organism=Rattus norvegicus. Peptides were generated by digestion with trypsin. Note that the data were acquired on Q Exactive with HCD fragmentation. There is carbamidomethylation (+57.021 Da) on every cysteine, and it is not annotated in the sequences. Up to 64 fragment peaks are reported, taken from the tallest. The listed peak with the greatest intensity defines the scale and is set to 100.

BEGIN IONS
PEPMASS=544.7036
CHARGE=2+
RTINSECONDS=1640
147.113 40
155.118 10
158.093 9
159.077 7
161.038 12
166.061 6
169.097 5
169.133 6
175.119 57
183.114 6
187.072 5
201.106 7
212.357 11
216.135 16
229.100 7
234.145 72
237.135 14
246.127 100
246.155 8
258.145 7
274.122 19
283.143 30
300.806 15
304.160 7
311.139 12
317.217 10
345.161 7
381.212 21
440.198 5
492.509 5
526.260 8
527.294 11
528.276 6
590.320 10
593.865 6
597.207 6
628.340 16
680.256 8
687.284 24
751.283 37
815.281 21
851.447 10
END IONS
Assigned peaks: 175.119 = y1, 597.207 = y4, 815.281 = y6, 274.122 = b2, 345.161 = b3, 158.093 = y1-NH3, 751.283 = y6-CH4SO, 246.127 = a2
Match: CIAM(+15.99)CM(+15.99)DR
Match confidence: 99%
Next best: -
Chemical formula: C39H69N13O15S4
Theoretical neutral mass: 1087.3919 Da
Error: +0.7 ppm
Protein: Mitochondrial import inner membrane translocase subunit Tim13 (Timm13, P62076)
Protein positions: 65-72
Organism: Rattus norvegicus
Observed mass: 1087.393 Da
Residues the ladder does not order: C1-I2, C5-D7